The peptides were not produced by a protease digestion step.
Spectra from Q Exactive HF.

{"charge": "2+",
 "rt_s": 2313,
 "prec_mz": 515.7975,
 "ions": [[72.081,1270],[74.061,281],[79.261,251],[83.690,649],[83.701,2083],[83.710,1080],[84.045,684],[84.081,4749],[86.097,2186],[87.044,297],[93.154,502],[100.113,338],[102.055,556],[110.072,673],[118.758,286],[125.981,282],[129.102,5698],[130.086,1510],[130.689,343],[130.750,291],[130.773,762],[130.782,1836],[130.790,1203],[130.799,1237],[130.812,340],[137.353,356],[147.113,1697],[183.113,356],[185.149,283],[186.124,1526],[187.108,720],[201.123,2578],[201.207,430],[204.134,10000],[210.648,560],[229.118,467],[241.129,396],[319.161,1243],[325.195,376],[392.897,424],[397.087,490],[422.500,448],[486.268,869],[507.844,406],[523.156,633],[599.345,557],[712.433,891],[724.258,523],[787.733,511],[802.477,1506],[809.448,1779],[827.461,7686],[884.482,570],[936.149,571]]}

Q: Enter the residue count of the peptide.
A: A total of 9 residues.

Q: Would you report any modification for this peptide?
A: None to report.

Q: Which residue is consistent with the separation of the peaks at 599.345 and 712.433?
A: Difference 113.088, in line with leucine or isoleucine (L/I) (residue mass 113.084).

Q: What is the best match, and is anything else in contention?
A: EVTRILDGK
Estimated probability: 0.99

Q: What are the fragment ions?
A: 147.113 [y1], 204.134 [y2], 319.161 [y3], 802.477 [y7], 229.118 [b2], 486.268 [b4], 599.345 [b5], 712.433 [b6], 827.461 [b7], 884.482 [b8], 129.102 [y1-18], 130.086 [y1-17], 186.124 [y2-18], 187.108 [y2-17], 809.448 [b7-18], 102.055 [a1], 201.123 [a2], 72.081 [Imm-V], 74.061 [Imm-T], 84.045 [Imm-E-18], 84.081 [Imm-K-17], 86.097 [Imm-L/I]